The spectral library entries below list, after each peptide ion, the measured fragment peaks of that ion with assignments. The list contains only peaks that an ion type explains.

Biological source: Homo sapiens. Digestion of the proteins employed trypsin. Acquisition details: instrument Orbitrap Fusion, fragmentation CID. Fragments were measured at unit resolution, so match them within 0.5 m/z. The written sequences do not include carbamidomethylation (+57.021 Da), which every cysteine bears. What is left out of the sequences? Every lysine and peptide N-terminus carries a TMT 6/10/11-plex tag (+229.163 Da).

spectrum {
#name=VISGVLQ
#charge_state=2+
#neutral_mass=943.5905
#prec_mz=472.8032
mass/charge | INTENSITY [%] | ion
798.5 | 100 | b6
686.5 | 9 | b5 isotope
685.4 | 48 | b5
503.2 | 2 | y5
442.4 | 4 | b2
425.3 | 2 | b2-H2O isotope
424.2 | 21 | b2-H2O
416.3 | 2 | y4
260.2 | 26 | y2
147.2 | 14 | y1
}
Conf.: very high

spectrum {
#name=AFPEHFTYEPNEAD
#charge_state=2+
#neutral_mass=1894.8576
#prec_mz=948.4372
mass/charge | INTENSITY [%] | ion
1351.5 | 76 | y11 or b9
1323.5 | 16 | a9
1222.3 | 25 | y10
882.3 | 96 | b13++
846.7 | 100 | b12++
812.3 | 11 | b5 isotope
811.2 | 25 | b5
674.2 | 16 | b4 or y6
545.2 | 55 | y5 or b3
448.2 | 14 | b2 or y4
}
Conf.: very high

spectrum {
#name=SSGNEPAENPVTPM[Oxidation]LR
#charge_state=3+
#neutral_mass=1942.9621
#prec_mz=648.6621
mass/charge | INTENSITY [%] | ion
1001.6 | 32 | b8
943.3 | 19 | y8
873.5 | 5 | b7 isotope
872.3 | 19 | b7
829.4 | 69 | y7
733.6 | 4 | y6 isotope
732.4 | 13 | y6
707.0 | 36 | b12++
705.4 | 13 | b5 isotope
704.4 | 100 | b5
656.7 | 8 | b11++
615.3 | 3 | y5-H2O
607.1 | 17 | b10++
558.5 | 25 | b9++
532.5 | 45 | y4
501.6 | 32 | b8++
472.6 | 32 | y8++
461.3 | 3 | b3
}
Conf.: high
Alternative assignments: SSGNEPAENPVTP[Oxidation]MLR, very low